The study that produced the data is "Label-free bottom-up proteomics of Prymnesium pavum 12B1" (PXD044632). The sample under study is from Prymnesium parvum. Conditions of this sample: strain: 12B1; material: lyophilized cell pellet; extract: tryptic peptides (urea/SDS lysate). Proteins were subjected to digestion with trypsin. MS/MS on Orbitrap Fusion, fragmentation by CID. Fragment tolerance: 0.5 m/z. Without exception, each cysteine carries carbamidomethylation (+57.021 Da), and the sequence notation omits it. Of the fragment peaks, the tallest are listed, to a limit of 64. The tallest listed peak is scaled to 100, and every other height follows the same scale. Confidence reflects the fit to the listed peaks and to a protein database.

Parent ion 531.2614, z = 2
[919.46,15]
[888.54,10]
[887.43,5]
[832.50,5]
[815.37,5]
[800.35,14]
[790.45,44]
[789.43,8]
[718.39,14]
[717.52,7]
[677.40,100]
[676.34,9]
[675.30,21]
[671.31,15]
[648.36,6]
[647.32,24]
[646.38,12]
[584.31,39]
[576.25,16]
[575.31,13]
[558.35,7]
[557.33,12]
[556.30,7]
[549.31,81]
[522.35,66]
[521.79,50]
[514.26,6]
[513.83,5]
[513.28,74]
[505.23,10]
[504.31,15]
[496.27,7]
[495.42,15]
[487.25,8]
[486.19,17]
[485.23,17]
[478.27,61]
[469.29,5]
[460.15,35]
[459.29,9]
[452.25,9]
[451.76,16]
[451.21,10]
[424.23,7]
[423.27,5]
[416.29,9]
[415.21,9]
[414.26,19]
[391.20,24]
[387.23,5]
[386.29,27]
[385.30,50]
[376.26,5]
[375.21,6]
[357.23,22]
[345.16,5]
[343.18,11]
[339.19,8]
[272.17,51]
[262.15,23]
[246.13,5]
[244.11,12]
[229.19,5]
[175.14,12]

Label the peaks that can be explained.
175.14 -> y1 | 262.15 -> y2 | 391.20 -> y3 | 478.27 -> y4 | 549.31 -> y5 | 677.40 -> y6 | 339.19 -> y6++ | 790.45 -> y7 | 919.46 -> y8 | 460.15 -> y8++ | 272.17 -> b3 | 385.30 -> b4 | 513.28 -> b5 | 584.31 -> b6 | 671.31 -> b7 | 800.35 -> b8 | 887.43 -> b9 | 357.23 -> a4 | 556.30 -> a6 | 244.11 -> a3 or y2-H2O | 522.35 -> precursor-H2O++

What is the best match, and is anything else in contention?
  AAEIQASESR [secure]

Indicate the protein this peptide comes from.
RanBP2-type domain-containing protein (AB1Y20_002704, A0AB34JA39), residues 381 to 390.

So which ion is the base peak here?
Peak at m/z 677.40, assigned y6: the last 6 residues (QASESR), charge 1+.